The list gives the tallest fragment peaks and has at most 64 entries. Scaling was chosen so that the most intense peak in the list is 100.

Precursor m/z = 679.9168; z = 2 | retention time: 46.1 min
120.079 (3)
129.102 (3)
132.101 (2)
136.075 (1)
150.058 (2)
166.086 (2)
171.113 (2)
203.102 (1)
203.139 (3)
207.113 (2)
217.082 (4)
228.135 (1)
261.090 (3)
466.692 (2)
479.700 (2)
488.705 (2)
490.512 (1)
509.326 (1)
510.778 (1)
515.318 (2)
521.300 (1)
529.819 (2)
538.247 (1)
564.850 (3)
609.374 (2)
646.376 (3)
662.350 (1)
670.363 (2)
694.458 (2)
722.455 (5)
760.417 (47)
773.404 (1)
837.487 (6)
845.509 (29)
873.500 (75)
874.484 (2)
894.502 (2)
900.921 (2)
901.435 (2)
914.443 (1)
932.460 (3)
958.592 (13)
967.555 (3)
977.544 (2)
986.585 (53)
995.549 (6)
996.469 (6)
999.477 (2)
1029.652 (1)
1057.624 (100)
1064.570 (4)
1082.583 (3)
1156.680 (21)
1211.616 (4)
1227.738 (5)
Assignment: APRIAHNIIAVAL
How sure: 99%
Molecular formula: C62H107N19O15; Calculated monoisotopic mass: 1357.8194 Da; Precursor mass error: -0.3 ppm; Backbone bonds with an ion: 8 of 12; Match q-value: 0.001; Protein: Putative malate dehydrogenase 1B (MDH1B, Q5I0G3); Residues: 272-284; Protein's organism: Homo sapiens; Order taken from the database: A1-A5
Labelled peaks: {"b10": 1057.624, "b8": 873.500, "b9": 986.585, "b7": 760.417, "a8": 845.509, "b11": 1156.680, "a9": 958.592, "b12": 1227.738, "b6": 646.376, "y2": 203.139, "int AV": 171.113, "y1": 132.101, "b5": 509.326, "int NI": 228.135}

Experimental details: In terms of species, the sample is from Homo sapiens. No protease step here; the peptides were measured undigested. Mass spectrometer used: Q Exactive.